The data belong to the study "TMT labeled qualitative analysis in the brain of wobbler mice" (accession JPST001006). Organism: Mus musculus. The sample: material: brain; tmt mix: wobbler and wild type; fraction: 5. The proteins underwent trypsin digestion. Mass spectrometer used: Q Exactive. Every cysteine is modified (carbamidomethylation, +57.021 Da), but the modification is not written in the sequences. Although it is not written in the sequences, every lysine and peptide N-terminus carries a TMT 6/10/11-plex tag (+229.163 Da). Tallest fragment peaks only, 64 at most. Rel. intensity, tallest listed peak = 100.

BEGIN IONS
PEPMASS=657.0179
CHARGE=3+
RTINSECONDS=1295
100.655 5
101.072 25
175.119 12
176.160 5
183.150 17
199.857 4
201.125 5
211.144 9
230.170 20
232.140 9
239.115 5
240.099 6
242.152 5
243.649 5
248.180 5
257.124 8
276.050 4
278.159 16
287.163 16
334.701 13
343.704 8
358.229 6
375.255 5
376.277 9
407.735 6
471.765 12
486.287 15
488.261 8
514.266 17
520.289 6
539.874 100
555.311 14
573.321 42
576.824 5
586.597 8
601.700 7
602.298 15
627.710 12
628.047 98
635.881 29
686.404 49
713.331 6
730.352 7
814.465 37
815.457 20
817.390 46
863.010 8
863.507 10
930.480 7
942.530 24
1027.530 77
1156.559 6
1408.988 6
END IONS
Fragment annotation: 101.072 imm(Q), 175.119 y1, 183.150 internal PL-CO, 201.125 internal SL, 211.144 internal PL, 230.170 intact tag, 232.140 y2, 242.152 internal LQ, 257.124 internal QQ, 358.229 b1, 486.287 b2, 488.261 y4, 514.266 y9^2, 555.311 b3-H2O, 573.321 b3, 602.298 y5, 686.404 b4, 713.331 y6-NH3, 730.352 y6, 814.465 b5, 817.390 y7, 930.480 y8, 942.530 b6, 1027.530 y9
Candidate: QQSLQQPLSQNQQGR
Confidence: near certain
Next best: none close
Formula: C78[13C]4H138N27[15N]O28 | Calculated mass: 1968.0340 Da | Error: -1.1 ppm | Explained intensity: 52% | Observed mass: 1968.032 Da